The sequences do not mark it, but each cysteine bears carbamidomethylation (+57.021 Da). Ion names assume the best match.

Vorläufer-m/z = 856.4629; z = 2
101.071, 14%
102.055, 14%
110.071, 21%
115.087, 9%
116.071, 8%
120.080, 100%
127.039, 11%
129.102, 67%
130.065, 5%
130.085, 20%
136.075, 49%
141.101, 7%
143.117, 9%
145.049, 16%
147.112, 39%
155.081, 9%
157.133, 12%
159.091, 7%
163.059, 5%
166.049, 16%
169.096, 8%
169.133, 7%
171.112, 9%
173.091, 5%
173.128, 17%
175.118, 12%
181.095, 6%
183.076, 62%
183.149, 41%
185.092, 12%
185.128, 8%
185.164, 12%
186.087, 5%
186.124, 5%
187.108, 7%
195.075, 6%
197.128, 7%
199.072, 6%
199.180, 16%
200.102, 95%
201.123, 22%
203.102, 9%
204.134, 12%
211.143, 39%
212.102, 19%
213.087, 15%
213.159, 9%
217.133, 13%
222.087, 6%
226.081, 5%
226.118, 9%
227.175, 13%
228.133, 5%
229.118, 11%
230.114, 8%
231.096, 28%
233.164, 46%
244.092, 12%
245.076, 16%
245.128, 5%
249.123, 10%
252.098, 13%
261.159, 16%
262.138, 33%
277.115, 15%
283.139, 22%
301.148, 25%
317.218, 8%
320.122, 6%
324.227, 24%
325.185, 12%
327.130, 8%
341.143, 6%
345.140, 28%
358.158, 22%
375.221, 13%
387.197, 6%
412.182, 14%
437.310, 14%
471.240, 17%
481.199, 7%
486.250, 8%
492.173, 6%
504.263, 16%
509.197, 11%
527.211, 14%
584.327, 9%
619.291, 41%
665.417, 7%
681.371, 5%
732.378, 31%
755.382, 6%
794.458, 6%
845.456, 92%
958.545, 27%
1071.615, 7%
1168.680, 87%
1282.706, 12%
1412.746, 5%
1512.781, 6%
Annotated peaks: {"Imm-Q": 101.071, "Imm-E": 102.055, "y1-H2O": 129.102, "y1-NH3": 130.085, "y1": 147.112, "b2-H2O": 212.102, "b2-NH3": 213.087, "b2": 230.114, "y2": 262.138, "b3-H2O": 283.139, "b3": 301.148, "internal PLI": 324.227, "internal NPL": 325.185, "internal ENP": 341.143, "internal IDE": 358.158, "y3": 375.221, "b4-H2O": 412.182, "internal PLIL": 437.310, "internal LIDE": 471.240, "y4-H2O": 486.250, "y4": 504.263, "b5-NH3": 527.211, "y5": 619.291, "internal PLILID": 665.417, "y6": 732.378, "y7": 845.456, "y8": 958.545, "y9": 1071.615, "y10": 1168.680, "y11": 1282.706}
Rank 1: TQAENPLILIDEIDK - 99%
Mods: none
Theoretical neutral mass: 1710.9040 Da
Precursor error: +4.2 ppm
Intensity explained: 41%
Bond coverage: 13 of 14
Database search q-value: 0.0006
Source protein: Lon protease homolog, mitochondrial (PIM1, A0AAV5QSQ4)
Order not shown by the fragments: T1-Q2

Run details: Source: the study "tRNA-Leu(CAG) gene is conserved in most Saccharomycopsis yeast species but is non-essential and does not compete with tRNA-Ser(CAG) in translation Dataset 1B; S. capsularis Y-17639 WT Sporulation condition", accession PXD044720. Sample origin: Saccharomycopsis capsularis. The study asks whether the conserved tRNA-Leu(CAG) gene in Saccharomycopsis yeasts contributes to translation of CUG codons as leucine, particularly in sporulation genes. This dataset holds proteomic peak lists from wild-type S. capsularis grown under sporulation conditions, used to detect the amino acid at CUG codon sites. Experimental condition: strain: Y-17639; genotype: wild type; material: cells; medium: YM agar; time: 24 days; condition: sporulation. Digestion was done with trypsin. Run on Q Exactive. Note that fragments of known charge are reported as if singly charged.